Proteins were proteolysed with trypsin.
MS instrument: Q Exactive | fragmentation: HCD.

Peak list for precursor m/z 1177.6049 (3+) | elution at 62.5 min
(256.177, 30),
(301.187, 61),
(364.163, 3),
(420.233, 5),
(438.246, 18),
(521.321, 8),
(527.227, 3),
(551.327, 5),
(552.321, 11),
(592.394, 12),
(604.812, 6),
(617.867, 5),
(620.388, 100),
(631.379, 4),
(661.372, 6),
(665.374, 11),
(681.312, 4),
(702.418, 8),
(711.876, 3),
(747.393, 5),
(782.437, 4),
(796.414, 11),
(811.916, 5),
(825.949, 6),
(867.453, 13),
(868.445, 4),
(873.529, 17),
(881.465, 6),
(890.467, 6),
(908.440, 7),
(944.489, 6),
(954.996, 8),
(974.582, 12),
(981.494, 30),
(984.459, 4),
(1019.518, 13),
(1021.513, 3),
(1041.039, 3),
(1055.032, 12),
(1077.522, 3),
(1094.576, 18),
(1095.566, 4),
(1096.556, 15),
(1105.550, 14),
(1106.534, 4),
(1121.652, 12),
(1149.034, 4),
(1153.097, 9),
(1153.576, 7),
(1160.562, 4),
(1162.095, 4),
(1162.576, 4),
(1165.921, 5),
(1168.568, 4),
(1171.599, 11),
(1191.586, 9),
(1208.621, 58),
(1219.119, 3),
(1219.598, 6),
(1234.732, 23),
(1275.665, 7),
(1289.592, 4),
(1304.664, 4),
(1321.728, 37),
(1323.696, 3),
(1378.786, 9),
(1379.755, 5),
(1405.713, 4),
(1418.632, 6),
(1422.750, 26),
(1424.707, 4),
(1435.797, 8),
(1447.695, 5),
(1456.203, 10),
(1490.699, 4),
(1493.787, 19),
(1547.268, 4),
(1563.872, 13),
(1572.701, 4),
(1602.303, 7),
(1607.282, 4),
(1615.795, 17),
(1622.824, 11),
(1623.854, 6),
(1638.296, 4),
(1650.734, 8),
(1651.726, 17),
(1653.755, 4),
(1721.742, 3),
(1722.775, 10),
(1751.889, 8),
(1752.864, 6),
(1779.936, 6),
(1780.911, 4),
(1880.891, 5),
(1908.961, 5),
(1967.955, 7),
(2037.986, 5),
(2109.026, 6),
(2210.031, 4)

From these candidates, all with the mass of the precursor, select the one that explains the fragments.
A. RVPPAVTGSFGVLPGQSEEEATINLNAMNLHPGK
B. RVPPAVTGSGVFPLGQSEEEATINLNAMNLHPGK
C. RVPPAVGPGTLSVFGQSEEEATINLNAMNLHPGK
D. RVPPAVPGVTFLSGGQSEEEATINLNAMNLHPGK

Candidate D: RVPPAVPGVTFLSGGQSEEEATINLNAMNLHPGK. Matched b and y ions: 46 for A, 46 for B, 45 for C and 52 for D.

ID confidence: 99%
Annotated peaks: 256.177 [b2], 301.187 [y3], 420.233 [y4-H2O], 438.246 [y4], 521.321 [b5], 551.327 [y5], 552.321 [b11-H2O++], 592.394 [a6], 604.812 [y11++], 617.867 [b12++], 620.388 [b6], 665.374 [y6], 711.876 [y13++], 747.393 [y14++], 782.437 [b16++], 796.414 [y7], 811.916 [y15++], 825.949 [b17++], 867.453 [y8], 873.529 [b9], 881.465 [b18-H2O++], 890.467 [b18++], 954.996 [b19++], 974.582 [b10], 981.494 [y9], 984.459 [y18++], 1019.518 [b20++], 1055.032 [b21++], 1094.576 [y10], 1096.556 [b22-H2O++], 1105.550 [b22++], 1121.652 [b11], 1149.034 [y22++], 1153.097 [b23-H2O++], 1153.576 [b23-NH3++], 1162.095 [b23++], 1171.599 [p-H2O+++], 1191.586 [y11-NH3], 1208.621 [y11], 1219.119 [b24++], 1234.732 [b12], 1275.665 [b25++], 1304.664 [y12-NH3], 1321.728 [y12], 1323.696 [b26-H2O++], 1378.786 [b14], 1405.713 [y13-NH3], 1422.750 [y13], 1424.707 [b28-H2O++], 1435.797 [b15], 1447.695 [y28-NH3++], 1456.203 [y28++], 1493.787 [y14], 1547.268 [b30++], 1563.872 [b16], 1607.282 [b31-NH3++], 1615.795 [b31++], 1622.824 [y15], 1638.296 [y32++], 1751.889 [y16], 1779.936 [b18], 1880.891 [y17], 1908.961 [b19], 1967.955 [y18], 2037.986 [b20], 2109.026 [b21], 2210.031 [y21]